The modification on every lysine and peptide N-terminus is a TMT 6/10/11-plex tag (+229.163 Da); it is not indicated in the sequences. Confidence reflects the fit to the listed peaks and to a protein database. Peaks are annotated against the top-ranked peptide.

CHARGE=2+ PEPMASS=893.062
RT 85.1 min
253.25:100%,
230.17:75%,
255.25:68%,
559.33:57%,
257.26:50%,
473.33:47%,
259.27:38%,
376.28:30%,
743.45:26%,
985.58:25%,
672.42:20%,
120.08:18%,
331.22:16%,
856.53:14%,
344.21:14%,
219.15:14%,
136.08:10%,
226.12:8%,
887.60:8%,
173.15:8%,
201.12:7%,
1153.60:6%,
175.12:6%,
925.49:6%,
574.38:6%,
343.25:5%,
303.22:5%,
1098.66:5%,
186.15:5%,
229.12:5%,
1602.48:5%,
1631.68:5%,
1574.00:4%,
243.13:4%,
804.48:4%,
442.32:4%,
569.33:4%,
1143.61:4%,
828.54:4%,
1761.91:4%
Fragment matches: y1 at 376.28; y2 at 473.33; y3 at 574.38; b1 at 331.22; b3 at 559.33; b4 at 672.42; b5 at 743.45; b6 at 856.53; b7 at 985.58; b8 at 1098.66; a1 at 303.22; a6 at 828.54; intact tag at 230.17
Proposed sequence: TIDIALELITPK, probability 99%
PTMs: only the fixed ones
Chemical formula: C77[13C]8H147N15[15N]2O23
Cleavages seen: 10 of 11
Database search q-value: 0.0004
Protein match: Coatomer subunit beta (KIW84_076892, A0A9D4VXQ5)
Species: Pisum sativum
Measured neutral mass: 1784.109 Da

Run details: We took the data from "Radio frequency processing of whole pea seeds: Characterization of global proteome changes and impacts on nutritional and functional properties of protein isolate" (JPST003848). The sample under study is from Lathyrus oleraceus subsp. oleraceus. Recorded for this sample: material: seed protein isolate. Proteins were proteolysed with trypsin. Acquisition was done on Q Exactive.